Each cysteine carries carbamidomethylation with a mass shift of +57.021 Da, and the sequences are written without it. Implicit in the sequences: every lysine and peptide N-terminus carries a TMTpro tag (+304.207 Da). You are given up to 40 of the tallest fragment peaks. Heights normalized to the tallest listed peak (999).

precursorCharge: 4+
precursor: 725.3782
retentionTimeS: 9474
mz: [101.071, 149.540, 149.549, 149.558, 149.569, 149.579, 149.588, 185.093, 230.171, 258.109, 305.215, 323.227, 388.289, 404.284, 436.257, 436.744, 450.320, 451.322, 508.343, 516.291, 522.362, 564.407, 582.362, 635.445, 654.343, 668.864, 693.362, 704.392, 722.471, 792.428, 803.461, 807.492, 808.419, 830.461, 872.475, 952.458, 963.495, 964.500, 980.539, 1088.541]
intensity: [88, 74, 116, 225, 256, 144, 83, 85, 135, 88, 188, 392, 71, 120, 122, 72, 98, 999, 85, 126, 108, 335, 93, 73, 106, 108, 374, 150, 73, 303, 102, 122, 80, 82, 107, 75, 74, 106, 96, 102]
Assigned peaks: {"451.322": "y1 +K", "564.407": "y2 +I", "635.445": "y3 +A", "722.471": "y4 +S", "436.257": "b1 +M", "693.362": "b3 +QE", "792.428": "b4 +V", "952.458": "b5 +C", "101.071": "immonium Q", "305.215": "tag ion"}
Sequence: MQEVCEQNQQLLQENSAIK
Confidence: fairly confident, 90%
PTMs: only the fixed ones | Chemical formula: C109[13C]14H206N30[15N]4O41S2 | Monoisotopic mass: 2897.4872 Da | Precursor mass error: -1.2 ppm | Matched intensity: 42% | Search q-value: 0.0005 | Protein match: Chromosome-associated kinesin KIF4 (Kif4, P33174)

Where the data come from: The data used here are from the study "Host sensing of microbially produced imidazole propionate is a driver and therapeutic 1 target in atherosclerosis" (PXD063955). Species sampled: Mus musculus. Proteins were cut into peptides with trypsin. The peptide ions were fragmented by HCD; the mass spectrometer was Orbitrap Fusion.